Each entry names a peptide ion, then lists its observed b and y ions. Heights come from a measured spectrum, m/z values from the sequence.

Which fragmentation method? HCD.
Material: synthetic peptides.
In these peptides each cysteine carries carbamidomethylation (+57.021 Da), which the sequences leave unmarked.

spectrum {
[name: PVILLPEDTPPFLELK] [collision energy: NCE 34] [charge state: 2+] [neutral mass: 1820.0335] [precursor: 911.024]
m/e       RA [%]    Ion
147.113   29        y1+
197.128   93        b2+
310.213   100       b3+
423.297   51        b4+
843.497   48        y7+
944.545   22        y8+
1285.667  71        y11+
}

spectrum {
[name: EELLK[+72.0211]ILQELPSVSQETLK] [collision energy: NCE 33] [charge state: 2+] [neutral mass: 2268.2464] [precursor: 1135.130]
m/e       RA [%]    Ion
147.113   6         y1+
259.092   27        b2+
260.197   4         y2+
361.245   10        y3+
372.177   38        b3+
485.261   17        b4+
490.287   7         y4+
618.346   7         y5+
685.377   30        b5+
705.378   34        y6+
798.461   15        b6+
804.446   8         y7+
891.478   5         y8+
911.545   4         b7+
988.531   100       y9+
1039.603  2         b8+
1101.615  28        y10+
1168.646  5         b9+
1230.658  16        y11+
1358.716  14        y12+
1471.800  31        y13+
1584.884  15        y14+
1785.000  3         y15+
}

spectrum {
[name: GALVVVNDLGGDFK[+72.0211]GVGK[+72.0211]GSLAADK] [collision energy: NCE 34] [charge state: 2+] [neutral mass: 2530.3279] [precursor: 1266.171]
m/e       RA [%]    Ion
147.113   11        y1+
242.150   100       b3+
262.140   15        y2+
333.177   27        y3+
341.218   80        b4+
404.214   39        y4+
440.287   59        b5+
517.298   11        y5+
539.355   11        b6+
604.330   13        y6+
661.352   53        y7+
861.468   16        y8+
918.489   86        y9+
1017.557  17        y10+
1074.579  63        y11+
1274.695  27        y12+
1421.763  25        y13+
1650.833  39        y16+
1763.917  16        y17+
1878.944  11        y18+
}

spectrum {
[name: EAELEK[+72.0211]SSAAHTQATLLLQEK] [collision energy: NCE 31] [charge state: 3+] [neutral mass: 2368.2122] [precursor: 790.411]
m/e       RA [%]    Ion
147.113   100       y1+
201.087   37        b2+
276.155   33        y2+
330.130   53        b3+
404.214   3         y3+
430.206   9         b7++
517.298   28        y4+
613.288   6         b11++
630.382   24        y5+
641.362   5         y11++
712.399   8         y13++
743.466   2         y6+
755.915   30        y14++
763.360   52        b14++
799.431   42        y15++
870.426   60        b16++
899.489   48        y16++
946.436   2         b8+
964.010   54        y17++
1020.552  19        y18++
1043.609  14        y9+
1085.073  6         y19++
1144.657  6         y10+
1510.822  8         y14+
1597.854  1         y15+
}

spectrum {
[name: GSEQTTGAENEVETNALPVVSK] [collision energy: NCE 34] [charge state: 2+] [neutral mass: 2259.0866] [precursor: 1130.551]
m/e       RA [%]    Ion
147.113   9         y1+
234.145   30        y2+
333.213   29        y3+
402.162   5         b4+
503.210   5         b5+
529.334   100       y5+
642.419   13        y6+
713.456   8         y7+
827.499   9         y8+
928.546   7         y9+
1057.589  7         y10+
1156.657  5         y11+
1528.785  6         y14+
1656.844  7         y16+
}

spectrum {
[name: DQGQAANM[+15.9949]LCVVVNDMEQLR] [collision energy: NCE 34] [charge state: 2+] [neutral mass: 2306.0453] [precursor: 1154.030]
m/e       RA [%]    Ion
175.119   100       y1+
244.093   15        b2+
288.203   16        y2+
416.262   31        y3+
545.304   15        y4+
832.325   35        b8+
945.409   17        b9+
}

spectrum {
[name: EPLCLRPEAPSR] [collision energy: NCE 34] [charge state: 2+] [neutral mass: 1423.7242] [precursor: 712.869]
m/e       RA [%]    Ion
175.119   28        y1+
359.204   5         y3+
430.241   26        y4+
599.822   3         y10++
648.348   100       y11++
656.336   29        y6+
769.403   6         b6+
866.455   4         b7+
995.498   15        b8+
1066.535  4         b9+
1250.620  7         b11+
}